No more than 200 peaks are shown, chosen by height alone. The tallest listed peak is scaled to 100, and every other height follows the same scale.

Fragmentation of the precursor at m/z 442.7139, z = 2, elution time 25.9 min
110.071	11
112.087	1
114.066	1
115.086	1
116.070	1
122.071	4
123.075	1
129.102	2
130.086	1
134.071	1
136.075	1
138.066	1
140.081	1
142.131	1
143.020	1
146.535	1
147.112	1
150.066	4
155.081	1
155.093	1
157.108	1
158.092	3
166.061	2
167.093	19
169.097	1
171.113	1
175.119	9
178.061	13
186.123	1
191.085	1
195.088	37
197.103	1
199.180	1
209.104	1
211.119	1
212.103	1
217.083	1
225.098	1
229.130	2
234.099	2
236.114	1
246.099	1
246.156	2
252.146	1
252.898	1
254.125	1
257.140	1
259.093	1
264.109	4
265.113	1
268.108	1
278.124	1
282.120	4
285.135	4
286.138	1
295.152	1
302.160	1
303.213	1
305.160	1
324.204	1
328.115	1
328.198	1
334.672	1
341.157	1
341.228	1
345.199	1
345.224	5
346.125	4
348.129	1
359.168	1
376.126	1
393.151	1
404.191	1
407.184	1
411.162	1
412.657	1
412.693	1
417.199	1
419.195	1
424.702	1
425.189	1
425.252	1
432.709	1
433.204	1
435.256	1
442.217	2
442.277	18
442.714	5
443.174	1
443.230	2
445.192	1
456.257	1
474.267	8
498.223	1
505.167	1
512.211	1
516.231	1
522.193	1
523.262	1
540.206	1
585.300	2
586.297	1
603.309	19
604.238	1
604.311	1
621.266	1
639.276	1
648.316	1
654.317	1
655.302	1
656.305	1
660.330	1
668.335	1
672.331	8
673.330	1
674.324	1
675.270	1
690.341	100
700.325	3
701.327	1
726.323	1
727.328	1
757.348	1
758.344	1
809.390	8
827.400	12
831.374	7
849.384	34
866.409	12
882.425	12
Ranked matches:
1. GHSEEVAR (very strong)
Modifications: none
Elemental formula: C35H57N13O14
Calculated monoisotopic mass: 883.4148 Da
Precursor mass error: -1.7 ppm
Bonds covered: 7 of 7
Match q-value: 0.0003
Observed mass: 883.413 Da
Order not fixed by the main ion series: none
Ions assigned:
m/z 690.34: y(6)
m/z 195.09: b(2)
m/z 167.09: a(2)
m/z 603.31: y(5)
m/z 827.40: y(7)
m/z 110.07: immonium H
m/z 175.12: y(1)
m/z 672.33: y(6)-H2O
m/z 474.27: y(4)
m/z 809.39: y(7)-H2O
m/z 345.22: y(3)
m/z 442.71: precursor^2
m/z 346.13: int. SEE
m/z 264.11: b(3)-H2O
m/z 282.12: b(3)
m/z 158.09: y(1)-NH3
m/z 229.13: y(2)-NH3
m/z 585.30: y(5)-H2O
m/z 246.16: y(2)
m/z 328.20: y(3)-NH3
m/z 445.19: int. SEEV
m/z 217.08: int. SE
m/z 112.09: immonium R-NH3
m/z 540.21: b(5)
m/z 225.10: int. HS
m/z 621.27: b(6)-H2O
m/z 639.28: b(6)
m/z 157.11: y(1)-H2O
m/z 393.15: b(4)-H2O
m/z 411.16: b(4)
m/z 302.16: y(5)^2
m/z 259.09: int. EE
m/z 456.26: y(4)-H2O
m/z 197.10: int. HS-CO
m/z 522.19: b(5)-H2O
m/z 512.21: a(5)
m/z 673.33: y(6)-H2O+i
m/z 328.12: int. SEE-H2O
m/z 604.31: y(5)+i
m/z 171.11: int. VA
m/z 254.13: a(3)
m/z 265.11: b(3)-H2O+i

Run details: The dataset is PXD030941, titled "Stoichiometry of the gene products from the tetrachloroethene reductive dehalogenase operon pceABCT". Proteolysis was carried out with trypsin. The instrument used was Orbitrap Exploris 480.